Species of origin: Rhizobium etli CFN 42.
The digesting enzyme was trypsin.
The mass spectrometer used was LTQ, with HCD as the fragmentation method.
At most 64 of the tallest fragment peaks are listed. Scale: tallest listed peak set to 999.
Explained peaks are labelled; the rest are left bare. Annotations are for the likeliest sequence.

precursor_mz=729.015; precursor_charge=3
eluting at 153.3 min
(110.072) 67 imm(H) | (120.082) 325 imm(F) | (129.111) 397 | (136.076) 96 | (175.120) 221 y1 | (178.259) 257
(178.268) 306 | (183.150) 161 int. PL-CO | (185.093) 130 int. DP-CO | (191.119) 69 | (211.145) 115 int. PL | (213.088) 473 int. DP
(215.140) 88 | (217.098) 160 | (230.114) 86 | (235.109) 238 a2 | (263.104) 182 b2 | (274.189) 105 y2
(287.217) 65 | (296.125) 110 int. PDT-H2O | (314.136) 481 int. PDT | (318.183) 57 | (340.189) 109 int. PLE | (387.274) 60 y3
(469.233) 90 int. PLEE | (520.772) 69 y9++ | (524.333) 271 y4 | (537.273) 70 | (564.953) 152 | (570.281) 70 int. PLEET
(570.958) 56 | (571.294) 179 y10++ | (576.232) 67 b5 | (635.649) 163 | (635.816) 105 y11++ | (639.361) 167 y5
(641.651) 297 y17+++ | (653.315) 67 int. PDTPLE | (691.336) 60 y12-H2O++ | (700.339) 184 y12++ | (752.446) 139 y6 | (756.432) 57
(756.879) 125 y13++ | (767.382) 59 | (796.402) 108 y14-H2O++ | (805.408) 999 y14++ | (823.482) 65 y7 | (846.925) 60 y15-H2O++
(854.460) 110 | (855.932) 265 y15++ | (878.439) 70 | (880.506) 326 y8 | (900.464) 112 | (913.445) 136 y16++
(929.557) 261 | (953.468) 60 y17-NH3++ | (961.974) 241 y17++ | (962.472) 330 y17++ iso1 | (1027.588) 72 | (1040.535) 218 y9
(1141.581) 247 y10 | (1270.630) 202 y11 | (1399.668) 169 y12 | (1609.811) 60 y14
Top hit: FDPDTPLEETC(cam)GALDHIVR (confidence 99%)
Mods: carbamidomethylation on C11
Explained intensity: 75%
Backbone bonds with an ion: 17 of 18
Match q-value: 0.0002
Protein: Probable oxidoreductase protein (RHE_CH02454, Q2K7F5)
Position in protein: 140-158
Taxon: Rhizobium etli
Observed mass: 2184.023 Da